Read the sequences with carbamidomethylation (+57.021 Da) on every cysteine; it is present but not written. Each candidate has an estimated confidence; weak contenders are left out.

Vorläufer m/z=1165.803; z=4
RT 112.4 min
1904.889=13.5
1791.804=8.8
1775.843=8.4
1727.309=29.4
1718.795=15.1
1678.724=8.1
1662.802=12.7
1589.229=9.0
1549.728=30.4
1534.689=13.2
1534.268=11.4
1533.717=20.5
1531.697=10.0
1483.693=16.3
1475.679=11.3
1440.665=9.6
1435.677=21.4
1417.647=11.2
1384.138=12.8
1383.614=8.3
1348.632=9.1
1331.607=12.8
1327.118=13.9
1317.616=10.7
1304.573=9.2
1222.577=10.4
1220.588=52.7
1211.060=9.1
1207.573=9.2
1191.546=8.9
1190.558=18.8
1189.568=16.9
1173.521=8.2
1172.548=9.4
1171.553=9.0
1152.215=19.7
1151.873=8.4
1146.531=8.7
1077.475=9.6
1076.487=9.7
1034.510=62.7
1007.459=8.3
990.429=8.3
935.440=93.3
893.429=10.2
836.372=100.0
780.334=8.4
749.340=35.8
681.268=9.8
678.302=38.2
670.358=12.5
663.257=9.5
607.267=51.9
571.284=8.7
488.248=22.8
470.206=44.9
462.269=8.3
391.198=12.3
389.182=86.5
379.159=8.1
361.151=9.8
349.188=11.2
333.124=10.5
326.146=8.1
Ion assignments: 389.182 y7^2+ | 1533.717 y13 | 893.429 y22^3+ | 935.440 b17^2+ | 1189.568 b30^3+ | 1076.487 y10-H2O | 1077.475 y10-NH3
Peptide: (+42.01)-ESHLSTSCLAFQSPNPALTFCVKTHDRLYYM(+15.99)VAPSAEAM(+15.99)R (30%); or ESHLSTSCLAFQSPNPALTFCVK(+42.01)THDRLYYM(+15.99)VAPSAEAM(+15.99)R (5%); or anything else (65%)
The site of the modification is ambiguous.
Observed mass: 4659.183 Da

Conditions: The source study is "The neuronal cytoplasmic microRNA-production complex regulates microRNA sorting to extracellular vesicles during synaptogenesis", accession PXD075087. Taxonomy: Rattus norvegicus. Digestion protease: trypsin. Data acquired on Q Exactive Plus.